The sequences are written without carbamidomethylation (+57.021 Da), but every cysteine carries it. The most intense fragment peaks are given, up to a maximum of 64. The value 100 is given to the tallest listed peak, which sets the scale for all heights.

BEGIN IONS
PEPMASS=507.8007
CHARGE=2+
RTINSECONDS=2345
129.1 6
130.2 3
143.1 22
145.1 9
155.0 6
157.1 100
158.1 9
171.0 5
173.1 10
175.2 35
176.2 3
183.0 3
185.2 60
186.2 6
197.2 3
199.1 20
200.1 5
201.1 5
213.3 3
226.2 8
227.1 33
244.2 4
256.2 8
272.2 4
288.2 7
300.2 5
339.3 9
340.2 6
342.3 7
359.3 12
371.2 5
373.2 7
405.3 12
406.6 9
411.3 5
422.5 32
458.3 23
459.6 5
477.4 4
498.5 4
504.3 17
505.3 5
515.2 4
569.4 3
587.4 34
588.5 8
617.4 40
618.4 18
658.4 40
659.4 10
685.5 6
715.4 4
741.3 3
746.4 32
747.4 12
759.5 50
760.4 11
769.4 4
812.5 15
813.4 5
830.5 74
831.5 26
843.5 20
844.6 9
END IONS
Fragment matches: [(175.2, "y1"), (288.2, "y2"), (359.3, "y3"), (458.3, "y4"), (587.4, "y5"), (658.4, "y6"), (759.5, "y7"), (830.5, "y8"), (185.2, "b2"), (256.2, "b3"), (342.3, "y3-NH3"), (569.4, "y5-H2O"), (339.3, "b4-H2O"), (157.1, "a2"), (812.5, "y8-H2O or a9"), (588.5, "y5 isotope"), (659.4, "y6 isotope"), (760.4, "y7 isotope"), (831.5, "y8 isotope")]
Ranked matches:
* ALATAEVAIR (confident)
PTMs: none; Cleavages seen: 8 of 9; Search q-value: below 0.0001; From protein: Universal stress protein family protein (MSMEG_5245, A0R2V3); Protein positions: 56-65; Organism: Mycolicibacterium smegmatis; Measured neutral mass: 1013.587 Da; Stretches of unproven order: A1-L2

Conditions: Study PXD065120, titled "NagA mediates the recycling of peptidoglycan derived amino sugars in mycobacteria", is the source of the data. This one is from Mycolicibacterium smegmatis. Sample details: material: whole cells; medium: Middlebrook 7H9; time: mid-exponential phase (OD600 0.8); genotype: wild type. The digestion used trypsin. The spectra were recorded on Orbitrap Fusion. Low-resolution MS/MS; allow 0.5 m/z on fragment masses.